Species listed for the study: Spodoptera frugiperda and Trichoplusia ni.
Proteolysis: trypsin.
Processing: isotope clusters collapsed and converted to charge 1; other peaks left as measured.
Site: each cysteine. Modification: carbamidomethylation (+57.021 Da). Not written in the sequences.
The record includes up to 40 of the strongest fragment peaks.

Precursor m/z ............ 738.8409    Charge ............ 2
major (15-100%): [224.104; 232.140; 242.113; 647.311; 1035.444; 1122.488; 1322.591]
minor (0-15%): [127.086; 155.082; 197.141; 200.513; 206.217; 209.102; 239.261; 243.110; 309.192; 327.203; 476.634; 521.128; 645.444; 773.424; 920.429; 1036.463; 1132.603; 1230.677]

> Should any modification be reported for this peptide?
Nope.

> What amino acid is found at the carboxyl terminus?
Arginine, i.e. R.

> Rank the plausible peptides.
GPSISDCISNVDGR
Posterior probability: 0.99

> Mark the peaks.
| m/z | ion |
|---|---|
| 127.09 | a(2) |
| 155.08 | b(2) |
| 224.10 | b(3)-H2O |
| 232.14 | y(2) |
| 242.11 | b(3) |
| 647.31 | y(6) |
| 920.43 | y(8) |
| 1035.44 | y(9) |
| 1122.49 | y(10) |
| 1322.59 | y(12) |

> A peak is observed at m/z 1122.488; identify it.
The peak at m/z 1122.488 is assigned to y(10), which represents the last 10 residues (SDCISNVDGR), charge 1+.

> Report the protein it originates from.
Charged multivesicular body protein 5 (LOC113500418, A0A7E5W941, Trichoplusia ni), residues 14 to 27.

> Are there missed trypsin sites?
There are none.